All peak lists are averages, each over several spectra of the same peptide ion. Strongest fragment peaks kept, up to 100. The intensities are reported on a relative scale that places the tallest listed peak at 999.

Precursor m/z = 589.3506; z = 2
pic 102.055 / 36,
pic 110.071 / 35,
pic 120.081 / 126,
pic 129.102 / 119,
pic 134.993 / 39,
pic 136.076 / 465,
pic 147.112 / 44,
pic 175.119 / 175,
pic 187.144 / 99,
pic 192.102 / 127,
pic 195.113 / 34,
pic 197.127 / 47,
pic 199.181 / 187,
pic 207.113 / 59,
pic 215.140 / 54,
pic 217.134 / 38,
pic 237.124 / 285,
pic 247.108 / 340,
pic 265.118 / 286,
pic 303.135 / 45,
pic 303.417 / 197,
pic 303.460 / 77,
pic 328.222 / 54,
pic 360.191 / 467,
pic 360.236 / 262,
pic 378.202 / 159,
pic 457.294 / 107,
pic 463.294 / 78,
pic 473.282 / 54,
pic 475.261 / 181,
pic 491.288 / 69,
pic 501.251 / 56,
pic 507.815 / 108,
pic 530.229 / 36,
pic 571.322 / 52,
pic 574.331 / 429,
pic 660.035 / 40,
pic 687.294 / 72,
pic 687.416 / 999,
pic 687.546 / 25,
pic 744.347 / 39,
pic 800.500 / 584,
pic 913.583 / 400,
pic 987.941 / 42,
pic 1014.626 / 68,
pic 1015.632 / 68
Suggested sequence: YTLILVDGKR
Assignment confidence: 99%
Formula: C54H92N14O15
Theoretical neutral mass: 1176.6867 Da
Cleavages seen: 8 of 9
Organism: Escherichia coli
Residues the ladder does not order: G8-K9
Peak annotations: immonium Y (136.076), y1 (175.119), internal-TL-CO (187.144), internal-TL-H2O (197.127), internal-TL (215.140), a2 (237.124), b2-H2O (247.108), b2 (265.118), internal-TLI (328.222), b3-H2O (360.191), y3 (360.236), b3 (378.202), y8(2+) (457.294), a4 (463.294), b4-H2O (473.282), y4 (475.261), b4 (491.288), y9(2+) (507.815), y5 (574.331), y6 (687.416), y7 (800.500), y8 (913.583), y9 (1014.626), y9 iso1 (1015.632)

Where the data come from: The sample was sourced from Escherichia coli. The spectra were recorded with HCD fragmentation.